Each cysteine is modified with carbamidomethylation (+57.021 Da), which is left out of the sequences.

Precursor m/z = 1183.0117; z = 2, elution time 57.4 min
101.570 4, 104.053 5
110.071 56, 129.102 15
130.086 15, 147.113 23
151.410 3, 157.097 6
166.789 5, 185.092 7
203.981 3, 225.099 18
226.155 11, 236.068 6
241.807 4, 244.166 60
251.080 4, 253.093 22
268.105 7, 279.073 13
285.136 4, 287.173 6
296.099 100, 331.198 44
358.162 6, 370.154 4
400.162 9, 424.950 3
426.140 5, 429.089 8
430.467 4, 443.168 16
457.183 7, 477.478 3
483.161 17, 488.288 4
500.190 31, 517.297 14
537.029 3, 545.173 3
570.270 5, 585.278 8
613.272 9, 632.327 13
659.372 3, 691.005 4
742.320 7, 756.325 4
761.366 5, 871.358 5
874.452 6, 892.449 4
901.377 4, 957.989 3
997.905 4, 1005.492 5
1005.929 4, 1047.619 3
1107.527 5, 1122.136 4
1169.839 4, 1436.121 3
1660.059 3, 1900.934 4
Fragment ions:
147.113  y1 +K
244.166  y2 +P
331.198  y3 +S
517.297  y5 +SV
632.327  y6 +D
761.366  y7 +E
874.452  y8 +L
1005.492  y9 +M
296.099  b2 +[Carbamyl]-DH
443.168  b3 +F
500.190  b4 +G
613.272  b5 +L
742.320  b6 +E
129.102  y1-H2O
130.086  y1-NH3
226.155  y2-H2O
268.105  a2
585.278  a5
157.097  int. SP-CO
185.092  int. SP
285.136  int. HF
358.162  int. LED
104.053  imm(M)
110.071  imm(H)
Match: [Carbamyl]-DHFGLEGDEESTMLEDSVSPK 0.99
Molecular formula: C98H149N25O41S | Matched intensity: 68% | Organism: Homo sapiens | Residues the ladder does not order: D1-H2, G7-T12, S17-V18

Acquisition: The sample analysed here came from Homo sapiens. Conditions of this sample: clinical group: histologically normal; time: adult; material: platelets; extract: basic reversed-phase peptide fractionation; method: basic reversed-phase fractionation, LTQ Orbitrap Velos; fraction: 25. The proteins had been digested by trypsin. Fragmentation used: HCD.